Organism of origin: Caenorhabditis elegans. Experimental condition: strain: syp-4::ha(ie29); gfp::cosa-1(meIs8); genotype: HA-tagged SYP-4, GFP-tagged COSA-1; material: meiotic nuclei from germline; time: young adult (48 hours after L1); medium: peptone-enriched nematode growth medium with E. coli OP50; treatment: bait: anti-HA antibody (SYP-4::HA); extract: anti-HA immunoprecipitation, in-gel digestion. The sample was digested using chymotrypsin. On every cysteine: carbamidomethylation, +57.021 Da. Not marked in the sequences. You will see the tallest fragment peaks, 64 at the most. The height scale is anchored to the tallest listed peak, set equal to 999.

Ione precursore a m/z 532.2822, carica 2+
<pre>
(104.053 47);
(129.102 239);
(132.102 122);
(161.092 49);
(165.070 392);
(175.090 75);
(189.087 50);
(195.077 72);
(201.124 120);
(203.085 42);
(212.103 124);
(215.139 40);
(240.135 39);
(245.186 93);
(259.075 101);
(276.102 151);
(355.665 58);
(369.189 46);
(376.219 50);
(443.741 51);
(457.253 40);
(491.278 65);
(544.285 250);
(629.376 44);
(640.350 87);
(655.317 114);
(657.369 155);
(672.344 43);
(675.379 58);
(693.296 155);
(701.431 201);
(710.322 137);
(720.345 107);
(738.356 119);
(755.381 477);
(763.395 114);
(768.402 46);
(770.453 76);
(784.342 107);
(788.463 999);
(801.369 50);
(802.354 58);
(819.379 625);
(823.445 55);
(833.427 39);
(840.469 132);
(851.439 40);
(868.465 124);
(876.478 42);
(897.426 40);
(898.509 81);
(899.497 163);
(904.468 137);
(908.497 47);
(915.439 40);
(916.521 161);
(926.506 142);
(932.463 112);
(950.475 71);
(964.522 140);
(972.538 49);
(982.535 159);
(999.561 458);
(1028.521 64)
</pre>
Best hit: M(+15.99)QSGRKDIL
Estimated confidence: 99%
Molecular formula: C43H78N14O15S; Error: +0.6 ppm; Explained intensity: 49%; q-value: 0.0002; Specificity: one end was not made by the enzyme; Residues the ladder does not order: G4-D7
Identified fragments:
788.463 y7+
819.379 b7+
755.381 b7-CH4SO+
701.431 y6+
899.497 y8-NH3+
916.521 y8+
276.102 b2+
904.468 a8+
212.103 b2-CH4SO+
868.465 b8-CH4SO+
132.102 y1+
932.463 b8+
259.075 b2-NH3+
245.186 y2+
640.350 b6-CH4SO+
898.509 y8-H2O+
770.453 y7-H2O+
802.354 b7-NH3+
801.369 b7-H2O+
104.053 imm. M
457.253 GRKD internal
915.439 b8-NH3+